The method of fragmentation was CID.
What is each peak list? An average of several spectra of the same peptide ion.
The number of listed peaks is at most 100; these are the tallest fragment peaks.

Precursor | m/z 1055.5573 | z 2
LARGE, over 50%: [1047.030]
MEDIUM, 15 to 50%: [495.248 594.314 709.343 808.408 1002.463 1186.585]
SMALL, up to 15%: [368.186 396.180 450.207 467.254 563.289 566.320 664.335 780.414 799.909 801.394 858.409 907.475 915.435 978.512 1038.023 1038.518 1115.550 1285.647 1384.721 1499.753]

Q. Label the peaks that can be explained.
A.
1047.030,prec-17(2+)
495.248,b5-17
594.314,b6-17
1002.463,y10
709.343,b7-17
808.408,b8-17
1186.585,y12
915.435,y9
907.475,b9-17
396.180,b4-17
450.207,y4
1115.550,y11
978.512,b10-17
1285.647,y13
664.335,y6
858.409,y8
563.289,y5
799.909,y16(2+)
801.394,y7
1499.753,y15
1384.721,y14

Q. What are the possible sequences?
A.
- QGLNVVDVVALSGGHTIGMSR (0.99)

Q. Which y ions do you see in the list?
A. y4, y5, y6, y7, y8, y9, y10, y11, y12, y13, y14, y15 and y16.

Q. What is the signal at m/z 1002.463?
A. For m/z 1002.463, the assignment is y10: the last 10 residues (SGGHTIGMSR), charge 1+.